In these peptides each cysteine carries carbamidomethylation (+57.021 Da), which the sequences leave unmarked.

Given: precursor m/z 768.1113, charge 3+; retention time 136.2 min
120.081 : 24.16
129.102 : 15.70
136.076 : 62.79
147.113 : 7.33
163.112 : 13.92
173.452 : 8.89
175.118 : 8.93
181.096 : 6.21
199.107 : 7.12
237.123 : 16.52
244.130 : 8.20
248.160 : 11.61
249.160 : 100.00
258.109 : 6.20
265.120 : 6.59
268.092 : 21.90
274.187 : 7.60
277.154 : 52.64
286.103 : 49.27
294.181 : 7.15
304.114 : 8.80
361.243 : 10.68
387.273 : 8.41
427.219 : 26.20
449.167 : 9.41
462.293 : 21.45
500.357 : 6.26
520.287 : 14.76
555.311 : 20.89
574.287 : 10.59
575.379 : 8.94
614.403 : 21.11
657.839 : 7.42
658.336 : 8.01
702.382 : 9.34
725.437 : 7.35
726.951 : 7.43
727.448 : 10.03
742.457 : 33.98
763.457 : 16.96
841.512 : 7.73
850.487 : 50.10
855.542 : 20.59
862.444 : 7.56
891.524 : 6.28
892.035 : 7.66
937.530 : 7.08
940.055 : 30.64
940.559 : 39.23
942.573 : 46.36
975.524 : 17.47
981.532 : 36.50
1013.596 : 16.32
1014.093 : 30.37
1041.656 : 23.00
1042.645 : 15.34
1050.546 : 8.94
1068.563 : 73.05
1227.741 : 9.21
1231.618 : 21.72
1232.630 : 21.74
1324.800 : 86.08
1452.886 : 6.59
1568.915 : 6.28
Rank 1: YIFPTLDKPSVVSLQNLIVR (99%)
Modified residues: none; Molecular formula: C108H176N26O29; Mass error: +1.0 ppm; Share of listed intensity explained: 56%; Bonds covered: 15 of 19; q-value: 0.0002; Organism: Homo sapiens
Peaks accounted for: 249.160 is a2+, 1324.800 is y12+, 136.076 is Imm-Y, 277.154 is b2+, 942.573 is y8+, 940.559 is y17++ isotope, 742.457 is y6+, 940.055 is y17++, 1014.093 is y18++ isotope, 427.219 is int(PTLD), 120.081 is Imm-F, 1041.656 is y9+, 614.403 is y5+, 555.311 is int(PTLDK), 855.542 is y7+, 1013.596 is y18++, 727.448 is y13++ isotope, 1227.741 is y11+, 175.118 is y1+, 387.273 is y3+, 244.130 is int(DK), 274.187 is y2+, 726.951 is y13++, 725.437 is y6-NH3+, 199.107 is int(PT), 1452.886 is y13+, 891.524 is y16++, 500.357 is y4+, 181.096 is int(PT-H2O)
Further peaks fit a co-eluting peptide: DSTYSMSSTLTLTK [z=2] - 147.113 is y1+, 248.160 is y2+, 304.114 is b3+, 361.243 is y3+, 462.293 is y4+, 575.379 is y5+, 763.457 is y7+, 850.487 is y8+, 981.532 is y9+, 1068.563 is y10+, 1231.618 is y11+

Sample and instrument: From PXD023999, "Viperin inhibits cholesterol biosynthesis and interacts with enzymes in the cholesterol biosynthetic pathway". The analysed material came from Homo sapiens. Experimental condition: strain: HEK293T; material: cells; genotype: 3x-FLAG empty vector; treatment: anti-FLAG pull-down; extract: anti-FLAG immunoprecipitation. Proteins were subjected to digestion with trypsin. Fragmentation: HCD; instrument: Orbitrap Fusion.